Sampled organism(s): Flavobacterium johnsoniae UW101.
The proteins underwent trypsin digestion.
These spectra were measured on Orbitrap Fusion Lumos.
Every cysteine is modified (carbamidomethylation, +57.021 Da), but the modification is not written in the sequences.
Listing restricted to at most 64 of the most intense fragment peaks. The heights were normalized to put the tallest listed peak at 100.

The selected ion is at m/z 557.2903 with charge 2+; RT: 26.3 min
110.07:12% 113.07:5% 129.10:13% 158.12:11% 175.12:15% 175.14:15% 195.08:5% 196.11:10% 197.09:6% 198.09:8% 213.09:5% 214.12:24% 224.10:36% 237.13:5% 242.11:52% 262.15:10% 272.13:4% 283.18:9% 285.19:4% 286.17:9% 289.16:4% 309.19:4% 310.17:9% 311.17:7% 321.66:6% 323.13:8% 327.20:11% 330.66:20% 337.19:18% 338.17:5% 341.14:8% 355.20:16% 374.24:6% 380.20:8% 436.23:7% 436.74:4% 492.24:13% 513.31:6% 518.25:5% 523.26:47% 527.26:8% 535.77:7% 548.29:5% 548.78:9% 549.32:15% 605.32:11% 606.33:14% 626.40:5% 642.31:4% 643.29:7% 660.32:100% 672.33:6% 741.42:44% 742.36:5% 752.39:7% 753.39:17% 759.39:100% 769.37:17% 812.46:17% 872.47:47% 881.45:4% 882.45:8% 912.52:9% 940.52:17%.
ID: [Delta:H(2)C(2)]-NTIVHSFNR [0.85]; or none of these [0.15]
Mods: an acetaldehyde adduct on the N-terminus | Calculated monoisotopic mass: 1112.5727 Da | Precursor mass error: -6.0 ppm | Explained intensity: 60% | Protein: Aconitate hydratase A (Fjoh_1952, A5FII8) | Position in protein: 451-459 | Species: Flavobacterium johnsoniae | Measured neutral mass: 1112.566 Da | Order not fixed by the main ion series: N1-T2
Assignments: 175.12 [y(1)+], 289.16 [y(2)+], 436.23 [y(3)+], 523.26 [y(4)+], 660.32 [y(5)+], 330.66 [y(5)++], 759.39 [y(6)+], 380.20 [y(6)++], 872.47 [y(7)+], 436.74 [y(7)++], 242.11 [b(2)+], 355.20 [b(3)+], 272.13 [y(2)-NH3+], 642.31 [y(5)-H2O+], 643.29 [y(5)-NH3+], 321.66 [y(5)-H2O++], 742.36 [y(6)-NH3+], 224.10 [b(2)-H2O+], 337.19 [b(3)-H2O+], 338.17 [b(3)-NH3+], 113.07 [a(1)+], 214.12 [a(2)+], 327.20 [a(3)+], 548.29 [p-H2O++], 548.78 [p-NH3++], 237.13 [VH internal], 110.07 [H immonium]